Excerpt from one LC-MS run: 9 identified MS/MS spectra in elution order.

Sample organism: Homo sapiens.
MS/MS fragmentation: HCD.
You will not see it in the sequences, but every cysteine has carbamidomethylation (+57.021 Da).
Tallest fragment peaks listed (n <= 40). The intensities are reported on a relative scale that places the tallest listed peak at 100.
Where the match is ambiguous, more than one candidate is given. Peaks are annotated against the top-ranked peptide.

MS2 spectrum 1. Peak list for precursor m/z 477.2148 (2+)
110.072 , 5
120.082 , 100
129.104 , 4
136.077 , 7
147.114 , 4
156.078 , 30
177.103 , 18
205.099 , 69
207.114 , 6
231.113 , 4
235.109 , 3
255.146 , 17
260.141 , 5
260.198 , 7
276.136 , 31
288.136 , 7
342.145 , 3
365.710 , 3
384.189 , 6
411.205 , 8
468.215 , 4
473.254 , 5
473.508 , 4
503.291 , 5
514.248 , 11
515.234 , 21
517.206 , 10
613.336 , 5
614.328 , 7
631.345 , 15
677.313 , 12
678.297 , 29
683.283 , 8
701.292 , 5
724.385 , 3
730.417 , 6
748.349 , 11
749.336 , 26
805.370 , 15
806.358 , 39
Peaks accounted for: 156.078 y1+, 255.146 y2+, 384.189 y3+, 515.234 y4+, 678.297 y5+, 749.336 y6+, 806.358 y7+, 205.099 b2+, 276.136 b3+, 177.103 a2+, 468.215 parent-H2O++, 207.114 int. AY-CO, 235.109 int. AY, 110.072 imm(H), 120.082 imm(F), 136.077 imm(Y)
Peptide: FGAYMQ[Deamidated]VH (prob. 99%)
Explained intensity: 71%
Species: Homo sapiens

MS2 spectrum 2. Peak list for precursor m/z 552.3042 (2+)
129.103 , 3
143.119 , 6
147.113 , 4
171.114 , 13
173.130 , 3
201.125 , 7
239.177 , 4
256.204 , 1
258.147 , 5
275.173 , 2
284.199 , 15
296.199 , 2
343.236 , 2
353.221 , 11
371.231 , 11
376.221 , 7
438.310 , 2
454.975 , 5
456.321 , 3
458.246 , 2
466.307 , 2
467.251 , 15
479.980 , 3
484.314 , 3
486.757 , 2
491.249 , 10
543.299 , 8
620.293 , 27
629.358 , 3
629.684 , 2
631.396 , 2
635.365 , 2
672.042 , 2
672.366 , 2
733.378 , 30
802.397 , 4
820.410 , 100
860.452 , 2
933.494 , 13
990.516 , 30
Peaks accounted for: 147.113 y1+, 275.173 y2+, 376.221 y3+, 491.249 y4+, 620.293 y5+, 733.378 y6+, 820.410 y7+, 933.494 y8+, 467.251 y8++, 990.516 y9+, 171.114 b2+, 284.199 b3+, 371.231 b4+, 484.314 b5+, 129.103 y1-H2O+, 258.147 y2-NH3+, 802.397 y7-H2O+, 458.246 y8-H2O++, 486.757 y9-H2O++, 353.221 b4-H2O+, 466.307 b5-H2O+, 143.119 a2+, 256.204 a3+, 343.236 a4+, 456.321 a5+, 543.299 parent-H2O++, 173.130 int. IS-CO, 201.125 int. IS
Peptide: LGISLEDTQK (prob. 99%)
Explained intensity: 92%
Species: Homo sapiens

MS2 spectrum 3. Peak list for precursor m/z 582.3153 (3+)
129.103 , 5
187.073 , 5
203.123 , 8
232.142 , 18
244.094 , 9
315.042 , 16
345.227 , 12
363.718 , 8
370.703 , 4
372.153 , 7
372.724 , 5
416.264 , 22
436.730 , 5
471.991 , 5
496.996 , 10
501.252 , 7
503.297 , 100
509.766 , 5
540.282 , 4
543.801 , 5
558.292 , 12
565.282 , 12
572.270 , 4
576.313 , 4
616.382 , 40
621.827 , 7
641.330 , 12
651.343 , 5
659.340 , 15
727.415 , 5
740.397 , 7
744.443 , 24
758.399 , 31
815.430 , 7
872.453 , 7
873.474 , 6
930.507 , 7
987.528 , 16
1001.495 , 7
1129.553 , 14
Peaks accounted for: 232.142 y2+, 345.227 y3+, 416.264 y4+, 503.297 y5+, 616.382 y6+, 744.443 y7+, 372.724 y7++, 873.474 y8+, 930.507 y9+, 987.528 y10+, 543.801 y11++, 558.292 b5+, 659.340 b6+, 815.430 b8+, 872.453 b9+, 436.730 b9++, 1001.495 b10+, 501.252 b10++, 1129.553 b11+, 565.282 b11++, 621.827 b12++, 727.415 y7-NH3+, 363.718 y7-H2O++, 540.282 b5-H2O+, 641.330 b6-H2O+, 740.397 b7-H2O+, 370.703 b7-H2O++, 576.313 parent-H2O+++, 187.073 int. GE, 244.094 int. GGE, 372.153 int. GGEQ
Peptide: [Carbamyl]-TRASVTVGGEQISAIGR (prob. 90%)
Explained intensity: 82%
Species: Homo sapiens

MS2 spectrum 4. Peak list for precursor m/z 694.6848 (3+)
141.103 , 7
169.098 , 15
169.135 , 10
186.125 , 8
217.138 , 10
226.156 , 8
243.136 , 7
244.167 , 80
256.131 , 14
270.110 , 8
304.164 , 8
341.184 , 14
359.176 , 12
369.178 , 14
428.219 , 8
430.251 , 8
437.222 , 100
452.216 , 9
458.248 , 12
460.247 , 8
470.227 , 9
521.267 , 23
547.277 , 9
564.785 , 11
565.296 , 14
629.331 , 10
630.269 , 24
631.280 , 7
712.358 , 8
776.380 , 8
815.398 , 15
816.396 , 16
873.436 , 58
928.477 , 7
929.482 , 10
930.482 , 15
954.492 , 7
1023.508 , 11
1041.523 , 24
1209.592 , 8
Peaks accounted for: 244.167 y2+, 547.277 y5+, 776.380 y8+, 873.436 y9+, 437.222 y9++, 521.267 y11++, 564.785 y12++, 270.110 b3+, 369.178 b4+, 470.227 b5+, 712.358 b7+, 954.492 b9+, 1041.523 b10+, 1209.592 b12+, 226.156 y2-H2O+, 341.184 y3-H2O+, 428.219 y4-H2O+, 452.216 b5-H2O+, 565.296 b6-H2O+, 1023.508 b10-H2O+, 141.103 int. PA-CO, 169.098 int. PA, 243.136 int. IE, 256.131 int. SPA
Peptide: DGPVTIELESPAPGTATSDPK (prob. 99%)
Explained intensity: 72%
Species: Homo sapiens

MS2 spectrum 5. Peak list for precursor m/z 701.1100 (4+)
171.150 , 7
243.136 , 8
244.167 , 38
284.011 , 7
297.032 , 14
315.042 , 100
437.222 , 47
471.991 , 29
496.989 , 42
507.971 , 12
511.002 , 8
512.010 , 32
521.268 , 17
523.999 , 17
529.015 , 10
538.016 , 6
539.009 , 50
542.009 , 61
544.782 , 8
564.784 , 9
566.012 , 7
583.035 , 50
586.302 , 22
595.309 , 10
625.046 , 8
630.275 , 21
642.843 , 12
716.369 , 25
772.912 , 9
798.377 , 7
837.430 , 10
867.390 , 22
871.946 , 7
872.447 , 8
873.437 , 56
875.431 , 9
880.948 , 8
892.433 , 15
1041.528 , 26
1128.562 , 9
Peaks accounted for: 244.167 y2+, 873.437 y9+, 437.222 y9++, 1041.528 y11+, 521.268 y11++, 1128.562 y12+, 564.784 y12++, 892.433 b8+, 544.782 b10++, 595.309 b11++, 716.369 b13++, 772.912 b14++, 837.430 b15++, 880.948 b16++, 586.302 b11-H2O++, 642.843 b12-H2O++, 871.946 b16-H2O++, 872.447 b16-H2O++ M+1
Peptide: QVHIQNDGPVTIELESPAPGTATSDPK (prob. 90%)
Explained intensity: 39%
Species: Homo sapiens

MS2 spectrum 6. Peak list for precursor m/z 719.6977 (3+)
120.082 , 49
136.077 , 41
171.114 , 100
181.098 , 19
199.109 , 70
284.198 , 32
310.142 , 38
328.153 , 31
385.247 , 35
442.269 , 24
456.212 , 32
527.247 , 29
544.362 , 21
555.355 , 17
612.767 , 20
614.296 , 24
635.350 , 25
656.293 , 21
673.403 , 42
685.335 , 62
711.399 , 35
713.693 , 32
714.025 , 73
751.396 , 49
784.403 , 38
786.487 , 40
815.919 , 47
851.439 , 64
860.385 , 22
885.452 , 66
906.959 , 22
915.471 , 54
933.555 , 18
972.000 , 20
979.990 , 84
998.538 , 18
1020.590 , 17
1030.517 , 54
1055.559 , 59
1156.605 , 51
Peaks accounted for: 544.362 y4+, 673.403 y5+, 786.487 y6+, 933.555 y7+, 1020.590 y8+, 751.396 y12++, 815.919 y13++, 851.439 y14++, 915.471 y15++, 979.990 y16++, 1030.517 y17++, 199.109 b2+, 328.153 b3+, 456.212 b4+, 527.247 b5+, 656.293 b6+, 860.385 b8+, 906.959 y15-NH3++, 181.098 b2-H2O+, 310.142 b3-H2O+, 171.114 a2+, 713.693 parent-H2O+++, 714.025 parent-NH3+++, 120.082 imm(F), 136.077 imm(Y)
Peptide: PTEQAEGFYNSFLEQLRK (prob. 99%)
Explained intensity: 67%
Species: Homo sapiens

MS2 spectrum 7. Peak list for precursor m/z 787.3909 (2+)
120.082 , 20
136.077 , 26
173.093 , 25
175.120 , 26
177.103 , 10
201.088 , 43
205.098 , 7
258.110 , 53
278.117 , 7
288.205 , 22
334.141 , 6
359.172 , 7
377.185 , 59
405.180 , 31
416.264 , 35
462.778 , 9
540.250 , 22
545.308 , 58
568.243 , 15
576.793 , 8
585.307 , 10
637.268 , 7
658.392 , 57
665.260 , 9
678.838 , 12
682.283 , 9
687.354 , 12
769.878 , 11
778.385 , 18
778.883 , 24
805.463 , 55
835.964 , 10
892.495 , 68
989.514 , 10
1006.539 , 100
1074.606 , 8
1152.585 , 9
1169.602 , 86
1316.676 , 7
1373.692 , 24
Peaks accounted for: 175.120 y1+, 288.205 y2+, 416.264 y3+, 545.308 y4+, 658.392 y5+, 805.463 y6+, 892.495 y7+, 1006.539 y8+, 1169.602 y9+, 585.307 y9++, 1316.676 y10+, 1373.692 y11+, 687.354 y11++, 201.088 b2+, 258.110 b3+, 405.180 b4+, 568.243 b5+, 682.283 b6+, 989.514 y8-NH3+, 1152.585 y9-NH3+, 576.793 y9-NH3++, 678.838 y11-NH3++, 665.260 b6-NH3+, 173.093 a2+, 377.185 a4+, 540.250 a5+, 778.385 parent-H2O++, 778.883 parent-NH3++, 177.103 int. GF-CO, 205.098 int. GF, 278.117 int. YN, 334.141 int. EGF, 120.082 imm(F), 136.077 imm(Y)
Peptide: AEGFYNSFLEQLR (prob. 99%)
Explained intensity: 95%
Species: Homo sapiens

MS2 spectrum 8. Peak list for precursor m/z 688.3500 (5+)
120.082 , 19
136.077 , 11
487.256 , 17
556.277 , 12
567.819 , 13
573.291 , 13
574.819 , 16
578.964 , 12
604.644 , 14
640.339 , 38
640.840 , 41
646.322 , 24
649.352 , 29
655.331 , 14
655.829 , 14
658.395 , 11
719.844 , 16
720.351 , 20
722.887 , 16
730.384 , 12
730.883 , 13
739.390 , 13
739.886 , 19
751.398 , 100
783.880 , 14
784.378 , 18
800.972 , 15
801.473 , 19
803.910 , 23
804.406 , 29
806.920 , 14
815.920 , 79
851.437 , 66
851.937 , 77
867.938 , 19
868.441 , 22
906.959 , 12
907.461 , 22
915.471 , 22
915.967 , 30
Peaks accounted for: 567.819 y9++, 649.352 y10++, 722.887 y11++, 751.398 y12++, 815.920 y13++, 851.437 y14++, 915.471 y15++, 646.322 b17+++, 640.339 y10-H2O++, 640.840 y10-NH3++, 806.920 y13-H2O++, 906.959 y15-NH3++, 120.082 imm(F), 136.077 imm(Y), 851.937 y14++ M+1, 907.461 y15-NH3++ M+1, 915.967 y15++ M+1
Peptide: [Acetyl]-KGNKPDFHLAMPTEQAEGFYNSFLEQLRK (prob. 90%)
Explained intensity: 62%
Species: Homo sapiens

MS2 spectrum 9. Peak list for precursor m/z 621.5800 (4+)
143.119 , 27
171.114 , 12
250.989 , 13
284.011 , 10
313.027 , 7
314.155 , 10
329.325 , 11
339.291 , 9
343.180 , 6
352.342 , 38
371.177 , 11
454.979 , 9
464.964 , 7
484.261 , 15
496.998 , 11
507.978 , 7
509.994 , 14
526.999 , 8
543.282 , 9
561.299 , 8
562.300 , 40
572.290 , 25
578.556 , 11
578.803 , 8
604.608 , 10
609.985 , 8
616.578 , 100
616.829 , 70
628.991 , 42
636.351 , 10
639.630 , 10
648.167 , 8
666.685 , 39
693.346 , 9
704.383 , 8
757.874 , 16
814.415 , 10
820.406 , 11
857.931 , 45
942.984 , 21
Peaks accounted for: 693.346 y11++, 757.874 y12++, 814.415 y13++, 543.282 y13+++, 857.931 y14++, 572.290 y14+++, 609.985 y15+++, 942.984 y16++, 628.991 y16+++, 666.685 y17+++, 704.383 y18+++
Peptide: ICVLLGISLEDTQKELEHMVR (prob. 90%)
Explained intensity: 31%
Species: Homo sapiens